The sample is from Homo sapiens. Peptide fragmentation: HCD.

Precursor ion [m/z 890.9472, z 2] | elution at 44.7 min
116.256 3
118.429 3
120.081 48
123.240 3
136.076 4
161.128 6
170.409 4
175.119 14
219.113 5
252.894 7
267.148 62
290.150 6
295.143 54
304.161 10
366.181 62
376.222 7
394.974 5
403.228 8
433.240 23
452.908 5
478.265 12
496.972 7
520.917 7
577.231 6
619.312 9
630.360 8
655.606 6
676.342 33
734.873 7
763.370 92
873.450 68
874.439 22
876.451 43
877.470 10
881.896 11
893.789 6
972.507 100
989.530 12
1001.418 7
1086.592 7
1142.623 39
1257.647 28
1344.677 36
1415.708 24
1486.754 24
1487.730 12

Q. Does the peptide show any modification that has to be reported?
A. None to report.

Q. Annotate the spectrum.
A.
y1 175.119
y2 304.161
y3 403.228
y5 630.360
y7 873.450
y8 972.507
y10 1142.623
y11 1257.647
y12 1344.677
y13 1415.708
y14 1486.754
b2 295.143
b3 366.181
y14-H2O^2 734.873
a2 267.148
int FA 219.113
int FAA 290.150
imm F 120.081

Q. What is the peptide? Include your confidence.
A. FFAASDGIVNENLVER [0.99]

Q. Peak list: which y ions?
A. y1, y2, y3, y5, y7, y8, y10, y11, y12, y13 and y14.